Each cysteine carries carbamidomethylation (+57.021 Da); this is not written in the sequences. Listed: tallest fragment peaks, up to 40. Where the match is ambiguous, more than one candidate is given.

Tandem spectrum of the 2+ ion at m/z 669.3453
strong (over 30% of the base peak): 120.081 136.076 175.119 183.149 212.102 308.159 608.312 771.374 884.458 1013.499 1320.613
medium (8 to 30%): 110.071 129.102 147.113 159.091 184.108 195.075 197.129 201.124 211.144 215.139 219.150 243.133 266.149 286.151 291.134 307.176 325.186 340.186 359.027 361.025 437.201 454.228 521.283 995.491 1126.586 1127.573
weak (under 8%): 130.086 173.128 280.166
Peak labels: {"175.119": "y1", "521.283": "y4", "608.312": "y5", "771.374": "y6", "884.458": "y7", "1013.499": "y8", "1126.586": "y9", "212.102": "b2", "325.186": "b3", "454.228": "b4", "286.151": "y2-NH3", "995.491": "y8-H2O", "195.075": "b2-NH3", "307.176": "b3-H2O", "308.159": "b3-NH3", "437.201": "b4-NH3", "184.108": "a2", "183.149": "internal PL-CO", "211.144": "internal PL", "215.139": "internal LE-CO", "243.133": "internal LE", "340.186": "internal PLE", "120.081": "imm F", "136.076": "imm Y"}
Sequence: NPLEIYSAFQR, probability 99%
Chemical formula: C61H92N16O18 | Calculated mass: 1336.6776 Da | Error: -1.1 ppm | Explained intensity: 77% | Cleavages seen: 7 of 10 | Precursor neutral mass: 1336.676 Da | Residues whose order the peaks leave open: N1-P2, A8-Q10

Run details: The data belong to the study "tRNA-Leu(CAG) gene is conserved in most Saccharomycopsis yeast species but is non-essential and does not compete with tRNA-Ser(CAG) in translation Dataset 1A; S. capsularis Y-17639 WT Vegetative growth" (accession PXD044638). Derived from Saccharomycopsis capsularis. Conditions of this sample: strain: NRRL Y-17639; genotype: wild type; material: cells; medium: YPD agar; time: vegetative growth, 3 days. The proteins had been digested by trypsin. What were the spectra measured on? Q Exactive. Fragments with a clear isotope pattern were recalculated as singly charged ions.